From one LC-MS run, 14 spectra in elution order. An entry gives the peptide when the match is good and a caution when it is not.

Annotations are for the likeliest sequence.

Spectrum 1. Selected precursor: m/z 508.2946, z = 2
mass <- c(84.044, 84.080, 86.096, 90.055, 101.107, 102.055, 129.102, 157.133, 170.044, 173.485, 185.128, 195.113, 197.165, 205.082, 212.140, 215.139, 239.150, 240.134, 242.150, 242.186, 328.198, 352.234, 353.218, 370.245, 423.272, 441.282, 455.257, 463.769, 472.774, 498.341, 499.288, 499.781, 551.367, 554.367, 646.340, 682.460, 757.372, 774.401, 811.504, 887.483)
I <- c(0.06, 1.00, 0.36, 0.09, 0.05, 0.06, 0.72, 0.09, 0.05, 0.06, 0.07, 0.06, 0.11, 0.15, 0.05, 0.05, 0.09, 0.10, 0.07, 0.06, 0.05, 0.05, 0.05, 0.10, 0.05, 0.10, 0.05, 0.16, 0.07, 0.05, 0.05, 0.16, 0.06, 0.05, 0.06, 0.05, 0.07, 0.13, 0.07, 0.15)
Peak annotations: 90.055 [y1 +A], 205.082 [y2 +D], 646.340 [y6], 774.401 [y7 +Q], 887.483 [y8 +L], 242.186 [b2 +KL], 370.245 [b3 +Q], 498.341 [b4 +K], 682.460 [b6 +AL], 811.504 [b7 +E], 463.769 [b8++ +D], 757.372 [y7-NH3], 352.234 [b3-H2O], 353.218 [b3-NH3], 551.367 [b5-H2O], 455.257 [b8-NH3++], 101.107 [a1], 499.288 [parent-H2O++], 499.781 [parent-NH3++], 157.133 [internal AL-CO], 185.128 [internal AL], 242.150 [internal LQ], 328.198 [internal QKA], 441.282 [internal LQKA], 84.044 [E-H2O immonium], 84.080 [K-NH3 immonium], 86.096 [L/I immonium], 102.055 [E immonium]
Peptide candidates:
#1 KLQKALEDA (confidence 99%)
Precursor error: +3.6 ppm
Matched intensity: 71%
Backbone bonds with an ion: 7 of 8
Organism: Homo sapiens
Order not fixed by the main ion series: A5-L6

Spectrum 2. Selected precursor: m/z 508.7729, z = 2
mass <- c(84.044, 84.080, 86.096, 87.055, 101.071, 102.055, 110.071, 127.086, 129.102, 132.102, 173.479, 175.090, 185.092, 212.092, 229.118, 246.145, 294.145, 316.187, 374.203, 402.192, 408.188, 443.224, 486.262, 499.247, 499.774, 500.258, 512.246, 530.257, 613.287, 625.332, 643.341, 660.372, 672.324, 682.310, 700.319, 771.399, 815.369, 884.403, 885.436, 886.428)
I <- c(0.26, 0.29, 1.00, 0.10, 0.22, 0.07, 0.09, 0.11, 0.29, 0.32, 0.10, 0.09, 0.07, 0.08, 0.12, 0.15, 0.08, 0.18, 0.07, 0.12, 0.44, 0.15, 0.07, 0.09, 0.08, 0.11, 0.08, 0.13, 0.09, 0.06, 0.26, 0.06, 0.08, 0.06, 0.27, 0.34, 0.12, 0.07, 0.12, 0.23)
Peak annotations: 132.102 [y1 +L], 246.145 [y2 +N], 374.203 [y3 +Q], 530.257 [b5], 643.341 [b6 +I], 771.399 [b7 +Q], 885.436 [b8 +N], 443.224 [b8++], 229.118 [y2-NH3], 512.246 [b5-H2O], 625.332 [b6-H2O], 500.258 [parent-NH3++], 84.044 [Q-NH3 immonium], 84.080 [K-NH3 immonium], 86.096 [L/I immonium], 87.055 [N immonium], 101.071 [Q immonium]
Peptide candidates:
#1 KQDGTIQNL (confidence 85%)
Precursor error: +1.4 ppm
Matched intensity: 56%
Backbone bonds with an ion: 4 of 8
Organism: Homo sapiens
Order not fixed by the main ion series: K1-T5
Further peaks fit a co-eluting peptide: RMNPNSPSI (2+, m/z 508.25): 316.187 [y3], 402.192 [b3], 499.247 [b4], 613.287 [b5], 700.319 [b6], 884.403 [b8]

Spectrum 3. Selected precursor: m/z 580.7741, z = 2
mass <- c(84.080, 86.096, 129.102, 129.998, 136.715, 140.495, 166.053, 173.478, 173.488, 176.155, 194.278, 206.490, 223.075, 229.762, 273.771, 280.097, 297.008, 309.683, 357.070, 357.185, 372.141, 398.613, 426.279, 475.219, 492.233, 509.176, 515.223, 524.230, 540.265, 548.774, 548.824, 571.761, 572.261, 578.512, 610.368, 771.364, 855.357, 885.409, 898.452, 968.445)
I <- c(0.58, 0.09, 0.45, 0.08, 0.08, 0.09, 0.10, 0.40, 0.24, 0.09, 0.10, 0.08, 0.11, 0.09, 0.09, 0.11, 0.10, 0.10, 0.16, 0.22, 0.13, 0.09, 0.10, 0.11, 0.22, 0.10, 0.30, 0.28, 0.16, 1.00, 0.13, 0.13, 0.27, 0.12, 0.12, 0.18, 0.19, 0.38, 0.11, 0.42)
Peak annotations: no ion series assigned
Peptide candidates: no reliable match

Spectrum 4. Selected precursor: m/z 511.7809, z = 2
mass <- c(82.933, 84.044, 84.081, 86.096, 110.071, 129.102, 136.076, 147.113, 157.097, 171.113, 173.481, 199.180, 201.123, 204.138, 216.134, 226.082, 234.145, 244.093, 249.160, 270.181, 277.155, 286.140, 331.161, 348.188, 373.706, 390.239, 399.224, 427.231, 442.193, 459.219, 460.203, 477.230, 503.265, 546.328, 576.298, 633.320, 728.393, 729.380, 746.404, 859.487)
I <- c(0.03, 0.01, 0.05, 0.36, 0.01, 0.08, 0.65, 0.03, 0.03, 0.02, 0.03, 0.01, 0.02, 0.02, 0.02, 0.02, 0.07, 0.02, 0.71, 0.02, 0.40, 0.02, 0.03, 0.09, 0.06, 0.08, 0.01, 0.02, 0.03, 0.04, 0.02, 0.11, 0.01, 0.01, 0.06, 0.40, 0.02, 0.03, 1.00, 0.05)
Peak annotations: no ion series assigned
Peptide candidates: unassigned

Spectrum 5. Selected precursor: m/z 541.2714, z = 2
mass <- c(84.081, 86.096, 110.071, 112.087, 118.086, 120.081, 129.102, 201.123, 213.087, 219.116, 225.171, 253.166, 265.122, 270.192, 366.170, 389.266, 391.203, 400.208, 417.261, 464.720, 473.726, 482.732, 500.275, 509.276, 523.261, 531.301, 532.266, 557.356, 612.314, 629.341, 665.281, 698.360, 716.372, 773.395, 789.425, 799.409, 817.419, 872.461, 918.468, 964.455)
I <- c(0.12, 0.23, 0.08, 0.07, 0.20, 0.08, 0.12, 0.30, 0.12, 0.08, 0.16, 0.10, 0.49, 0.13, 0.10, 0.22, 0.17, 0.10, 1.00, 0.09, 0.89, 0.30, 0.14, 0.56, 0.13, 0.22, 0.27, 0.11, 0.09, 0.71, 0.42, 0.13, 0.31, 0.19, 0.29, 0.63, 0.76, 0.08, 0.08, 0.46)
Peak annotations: 265.122 [y2 +VM(+15.99)], 366.170 [y3 +T], 665.281 [y6 +PSD], 417.261 [b3 +FLR], 716.372 [b6 +PSD], 817.419 [b7 +T], 201.123 [y2-CH4SO], 698.360 [b6-H2O], 799.409 [b7-H2O], 400.208 [b7-H2O++], 389.266 [a3], 789.425 [a7], 509.276 [parent-CH4SO++], 532.266 [parent-H2O++], 270.192 [internal LR], 86.096 [L/I immonium], 112.087 [R-NH3 immonium], 120.081 [F immonium]
Peptide candidates:
#1 FLRPSDTVM(+15.99) (confidence 65%)

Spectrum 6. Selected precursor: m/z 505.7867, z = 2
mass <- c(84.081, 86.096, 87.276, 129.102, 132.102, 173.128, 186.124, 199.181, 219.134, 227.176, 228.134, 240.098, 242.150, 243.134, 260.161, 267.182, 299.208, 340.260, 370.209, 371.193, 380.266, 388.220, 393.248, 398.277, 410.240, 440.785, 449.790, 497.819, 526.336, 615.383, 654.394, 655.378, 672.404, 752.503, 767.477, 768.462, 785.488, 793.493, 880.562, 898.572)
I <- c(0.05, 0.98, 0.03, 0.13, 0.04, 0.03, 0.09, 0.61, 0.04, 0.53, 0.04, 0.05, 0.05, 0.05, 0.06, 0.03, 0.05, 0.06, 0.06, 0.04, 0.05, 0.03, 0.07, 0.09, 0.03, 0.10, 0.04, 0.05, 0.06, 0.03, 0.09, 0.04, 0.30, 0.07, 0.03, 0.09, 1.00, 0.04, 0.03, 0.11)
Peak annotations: 132.102 [y1 +I], 260.161 [y2 +Q], 388.220 [y3 +Q], 242.150 [b2 +QL], 243.134 [y2-NH3], 370.209 [y3-H2O], 371.193 [y3-NH3], 86.096 [L/I immonium]
Peptide candidates:
#1 QLGPQVQQI (confidence 70%)

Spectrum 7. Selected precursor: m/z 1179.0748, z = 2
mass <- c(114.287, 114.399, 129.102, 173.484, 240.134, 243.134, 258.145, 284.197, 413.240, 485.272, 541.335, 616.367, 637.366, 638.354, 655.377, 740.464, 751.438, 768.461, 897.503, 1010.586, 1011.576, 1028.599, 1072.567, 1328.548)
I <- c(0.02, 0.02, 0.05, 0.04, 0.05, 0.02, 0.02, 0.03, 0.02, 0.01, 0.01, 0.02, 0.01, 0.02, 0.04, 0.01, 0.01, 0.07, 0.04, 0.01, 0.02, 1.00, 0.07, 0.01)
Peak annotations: no ion series assigned
Peptide candidates: no confident match

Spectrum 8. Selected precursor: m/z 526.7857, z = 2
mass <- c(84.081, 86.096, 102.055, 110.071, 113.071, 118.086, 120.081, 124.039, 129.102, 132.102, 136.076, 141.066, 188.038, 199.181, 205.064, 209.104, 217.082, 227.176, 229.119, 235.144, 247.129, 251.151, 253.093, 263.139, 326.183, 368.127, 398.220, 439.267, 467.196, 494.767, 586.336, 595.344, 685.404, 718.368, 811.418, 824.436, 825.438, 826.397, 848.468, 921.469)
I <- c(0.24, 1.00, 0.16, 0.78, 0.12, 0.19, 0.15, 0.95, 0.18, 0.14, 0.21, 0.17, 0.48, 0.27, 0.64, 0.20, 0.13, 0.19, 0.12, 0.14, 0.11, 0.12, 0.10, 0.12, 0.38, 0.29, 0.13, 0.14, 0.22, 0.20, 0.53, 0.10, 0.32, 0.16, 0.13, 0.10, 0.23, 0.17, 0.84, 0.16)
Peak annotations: no ion series assigned
Peptide candidates: no peptide assigned
A peptide near this m/z would explain some peaks: GM(+15.99)YVFLHAV (2+, m/z 526.77): 118.086 [y1], 205.064 [b2], 326.183 [y3], 368.127 [b3], 439.267 [y4], 467.196 [b4], 586.336 [y5], 685.404 [y6], 848.468 [y7]

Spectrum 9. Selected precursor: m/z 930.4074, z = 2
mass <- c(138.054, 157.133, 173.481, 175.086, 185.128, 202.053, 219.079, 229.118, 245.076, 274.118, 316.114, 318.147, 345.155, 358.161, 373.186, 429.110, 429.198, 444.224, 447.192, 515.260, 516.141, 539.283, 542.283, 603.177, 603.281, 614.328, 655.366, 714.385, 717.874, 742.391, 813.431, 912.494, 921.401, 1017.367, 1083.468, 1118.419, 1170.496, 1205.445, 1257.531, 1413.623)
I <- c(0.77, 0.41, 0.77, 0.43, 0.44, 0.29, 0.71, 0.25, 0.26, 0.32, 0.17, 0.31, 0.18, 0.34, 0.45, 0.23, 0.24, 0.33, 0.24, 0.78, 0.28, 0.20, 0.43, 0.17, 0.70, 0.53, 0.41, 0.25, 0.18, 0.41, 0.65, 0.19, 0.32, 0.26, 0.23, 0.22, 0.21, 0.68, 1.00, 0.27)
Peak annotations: no ion series assigned
Peptide candidates: unassigned

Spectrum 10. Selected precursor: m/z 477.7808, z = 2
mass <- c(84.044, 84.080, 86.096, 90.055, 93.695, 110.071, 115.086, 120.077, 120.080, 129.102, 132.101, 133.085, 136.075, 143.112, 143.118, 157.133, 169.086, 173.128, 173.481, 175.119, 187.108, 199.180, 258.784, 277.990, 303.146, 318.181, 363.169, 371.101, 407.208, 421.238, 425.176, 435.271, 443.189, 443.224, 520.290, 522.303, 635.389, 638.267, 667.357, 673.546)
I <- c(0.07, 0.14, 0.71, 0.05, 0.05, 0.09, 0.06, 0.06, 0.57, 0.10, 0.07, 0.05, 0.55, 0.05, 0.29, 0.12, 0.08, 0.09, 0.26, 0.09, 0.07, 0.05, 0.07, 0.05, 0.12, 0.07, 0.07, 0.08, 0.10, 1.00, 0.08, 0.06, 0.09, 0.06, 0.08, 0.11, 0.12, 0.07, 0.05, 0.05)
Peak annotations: no ion series assigned
Peptide candidates: unknown

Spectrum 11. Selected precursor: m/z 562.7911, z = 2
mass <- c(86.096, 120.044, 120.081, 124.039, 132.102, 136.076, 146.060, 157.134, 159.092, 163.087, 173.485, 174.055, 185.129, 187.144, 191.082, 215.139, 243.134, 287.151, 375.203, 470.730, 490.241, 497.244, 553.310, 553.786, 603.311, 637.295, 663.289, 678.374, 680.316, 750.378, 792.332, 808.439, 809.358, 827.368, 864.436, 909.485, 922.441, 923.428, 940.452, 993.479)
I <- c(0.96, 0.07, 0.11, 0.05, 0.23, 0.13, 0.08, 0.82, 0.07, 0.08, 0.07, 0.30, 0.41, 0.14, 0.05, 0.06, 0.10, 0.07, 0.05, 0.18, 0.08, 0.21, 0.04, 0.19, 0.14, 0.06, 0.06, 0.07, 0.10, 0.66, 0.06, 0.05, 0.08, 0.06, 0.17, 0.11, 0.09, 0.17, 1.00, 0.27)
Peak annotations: no ion series assigned
Peptide candidates: not identified

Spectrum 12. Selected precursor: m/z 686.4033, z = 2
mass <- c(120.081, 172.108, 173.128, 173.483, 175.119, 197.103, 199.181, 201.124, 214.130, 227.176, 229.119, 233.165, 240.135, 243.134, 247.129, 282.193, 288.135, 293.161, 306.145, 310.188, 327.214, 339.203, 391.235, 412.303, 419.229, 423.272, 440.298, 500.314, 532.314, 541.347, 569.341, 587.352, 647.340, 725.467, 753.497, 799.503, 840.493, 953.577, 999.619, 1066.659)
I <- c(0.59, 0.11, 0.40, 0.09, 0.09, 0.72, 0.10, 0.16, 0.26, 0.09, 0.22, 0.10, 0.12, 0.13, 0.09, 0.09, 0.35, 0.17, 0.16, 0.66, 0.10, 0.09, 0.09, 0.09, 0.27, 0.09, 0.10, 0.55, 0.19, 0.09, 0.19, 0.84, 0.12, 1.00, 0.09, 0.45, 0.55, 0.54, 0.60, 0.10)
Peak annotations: no ion series assigned
Peptide candidates: unknown

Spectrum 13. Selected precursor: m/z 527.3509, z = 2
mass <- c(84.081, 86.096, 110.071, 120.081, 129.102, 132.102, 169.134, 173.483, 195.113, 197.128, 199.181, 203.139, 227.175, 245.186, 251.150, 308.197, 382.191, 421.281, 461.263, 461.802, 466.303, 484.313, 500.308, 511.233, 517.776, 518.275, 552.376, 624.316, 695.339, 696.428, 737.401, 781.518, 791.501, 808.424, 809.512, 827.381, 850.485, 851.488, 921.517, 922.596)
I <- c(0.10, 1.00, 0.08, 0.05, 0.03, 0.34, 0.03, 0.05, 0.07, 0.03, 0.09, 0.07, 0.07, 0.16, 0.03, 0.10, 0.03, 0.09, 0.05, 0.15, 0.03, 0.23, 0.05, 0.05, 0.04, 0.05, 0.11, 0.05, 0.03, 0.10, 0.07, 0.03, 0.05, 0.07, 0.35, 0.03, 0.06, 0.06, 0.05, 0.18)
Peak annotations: 132.102 [y1 +L], 245.186 [y2 +L], 500.308 [b5], 696.428 [b7 +PV], 809.512 [b8 +L], 922.596 [b9 +L], 227.175 [y2-H2O], 791.501 [b8-H2O], 781.518 [a8], 169.134 [internal PV-CO], 197.128 [internal PV], 86.096 [L/I immonium]
Peptide candidates:
#1 VLSSLPVLLL (confidence 90%)
Precursor error: +2.6 ppm
Matched intensity: 56%
Backbone bonds with an ion: 4 of 9
Organism: Homo sapiens
Order not fixed by the main ion series: V1-L5, P6-V7

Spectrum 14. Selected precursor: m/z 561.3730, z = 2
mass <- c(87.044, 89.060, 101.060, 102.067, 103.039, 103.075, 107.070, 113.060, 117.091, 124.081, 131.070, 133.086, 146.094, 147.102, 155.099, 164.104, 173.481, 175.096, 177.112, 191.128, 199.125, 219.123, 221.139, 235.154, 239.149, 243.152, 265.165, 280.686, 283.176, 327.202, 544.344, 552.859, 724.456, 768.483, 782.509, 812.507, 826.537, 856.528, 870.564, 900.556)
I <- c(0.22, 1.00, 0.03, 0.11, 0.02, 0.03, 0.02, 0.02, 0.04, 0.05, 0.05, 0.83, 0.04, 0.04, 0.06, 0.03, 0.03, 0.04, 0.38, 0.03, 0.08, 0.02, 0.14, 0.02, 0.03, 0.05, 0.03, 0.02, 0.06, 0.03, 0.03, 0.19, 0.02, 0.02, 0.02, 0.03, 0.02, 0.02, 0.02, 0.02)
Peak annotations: no ion series assigned
Peptide candidates: no confident match

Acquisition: The sample was taken from Homo sapiens. Conditions of this sample: run type: fraction series; strain: SK-N-MC expressing HLA-A*02:01; material: cells; health: Ewing sarcoma; treatment: interferon gamma; dose: 100 IU/mL; time: 24 h; extract: HLA class I peptides (bb7.2 immunoprecipitation); fraction: 2. The peptides went into the measurement without being digested by a protease. MS instrument: Orbitrap Fusion | fragmentation: HCD.